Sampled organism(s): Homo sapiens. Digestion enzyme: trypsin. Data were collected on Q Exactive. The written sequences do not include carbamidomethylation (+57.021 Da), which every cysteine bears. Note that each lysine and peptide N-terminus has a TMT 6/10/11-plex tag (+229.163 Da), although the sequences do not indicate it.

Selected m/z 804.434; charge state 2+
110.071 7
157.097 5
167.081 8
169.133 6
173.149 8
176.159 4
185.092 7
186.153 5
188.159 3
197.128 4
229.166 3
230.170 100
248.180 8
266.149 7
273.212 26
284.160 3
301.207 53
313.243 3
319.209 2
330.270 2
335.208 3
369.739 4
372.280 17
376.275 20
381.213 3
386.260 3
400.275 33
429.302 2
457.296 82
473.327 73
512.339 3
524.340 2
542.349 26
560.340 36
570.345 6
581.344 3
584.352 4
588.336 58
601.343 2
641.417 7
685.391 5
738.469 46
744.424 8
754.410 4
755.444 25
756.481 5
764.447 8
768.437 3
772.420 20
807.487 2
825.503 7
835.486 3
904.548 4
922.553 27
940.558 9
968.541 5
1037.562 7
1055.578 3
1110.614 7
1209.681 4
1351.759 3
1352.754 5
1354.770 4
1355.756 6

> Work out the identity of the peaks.
- internal VG, 157.097
- internal PS-H2O, 167.081
- internal PV-CO, 169.133
- internal PS, 185.092
- internal PV, 197.128
- intact tag, 230.170
- internal SPV-H2O, 266.149
- a1, 273.212
- internal SPV, 284.160
- b1, 301.207
- y5-H3PO4²⁺, 369.739
- a2, 372.280
- y1, 376.275
- internal PSPV, 381.213
- b2, 400.275
- a3, 429.302
- b3, 457.296
- y2, 473.327
- y3-H3PO4, 542.349
- a4, 560.340
- b4, 588.336
- y4-H3PO4, 641.417
- b5, 685.391
- y5-H3PO4, 738.469
- a6, 744.424
- b6-H2O, 754.410
- prec-H3PO4²⁺, 755.444
- b6, 772.420
- y6-H3PO4, 825.503
- y7-H3PO4, 922.553
- b8, 968.541
- b9-H3PO4, 1037.562
- y9-H3PO4, 1110.614
- y10-H3PO4, 1209.681

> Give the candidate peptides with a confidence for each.
AVGMPSPVS[Phospho]PK
Estimated probability: 0.99
Other possibilities: none found

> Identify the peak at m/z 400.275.
At m/z 400.275 the ion is b2, which denotes the first 2 residues (AV), charge 1+.